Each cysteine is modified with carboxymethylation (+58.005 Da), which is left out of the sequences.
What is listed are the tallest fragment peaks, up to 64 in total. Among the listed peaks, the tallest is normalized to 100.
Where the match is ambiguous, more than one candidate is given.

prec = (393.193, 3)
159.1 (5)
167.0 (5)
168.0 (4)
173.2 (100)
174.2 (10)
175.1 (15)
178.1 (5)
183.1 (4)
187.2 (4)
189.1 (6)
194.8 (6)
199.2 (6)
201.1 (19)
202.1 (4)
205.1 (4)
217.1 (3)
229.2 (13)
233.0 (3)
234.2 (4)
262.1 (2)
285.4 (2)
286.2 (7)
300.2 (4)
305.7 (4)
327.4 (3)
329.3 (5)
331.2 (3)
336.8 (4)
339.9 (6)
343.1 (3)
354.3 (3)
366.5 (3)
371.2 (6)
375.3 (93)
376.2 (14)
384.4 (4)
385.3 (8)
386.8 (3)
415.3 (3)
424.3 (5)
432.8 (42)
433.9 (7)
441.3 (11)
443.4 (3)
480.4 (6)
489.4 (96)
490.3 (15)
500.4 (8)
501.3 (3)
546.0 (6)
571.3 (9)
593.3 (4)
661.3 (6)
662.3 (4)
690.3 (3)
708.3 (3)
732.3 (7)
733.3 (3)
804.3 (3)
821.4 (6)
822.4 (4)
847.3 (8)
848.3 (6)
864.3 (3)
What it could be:
#1 SLLDACEGRR	99%
Modifications: only the fixed ones; Elemental formula: C46H80N16O18S; Calculated mass: 1176.5557 Da; Intensity explained: 60%; Bonds covered: 5 of 9; Organism: Mus musculus; Observed mass: 1176.557 Da
Ions assigned:
y1 175.1
y6++ 375.3
y7 864.3
y7++ 432.8
y8++ 489.4
b2 201.1
b6 661.3
y3-NH3 371.2
b2-H2O 183.1
a2 173.2
a3 286.2
b8 or y7-NH3 847.3

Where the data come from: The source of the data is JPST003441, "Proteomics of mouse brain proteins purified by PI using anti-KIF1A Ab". The sample was prepared from Mus musculus. Experimental condition: material: brain; treatment: pull-down with anti-KIF1A antibody. The protein sample was treated with trypsin for digestion. The instrument was Orbitrap Fusion Lumos, and the fragmentation method was HCD. Low-resolution MS/MS; allow 0.5 m/z on fragment masses.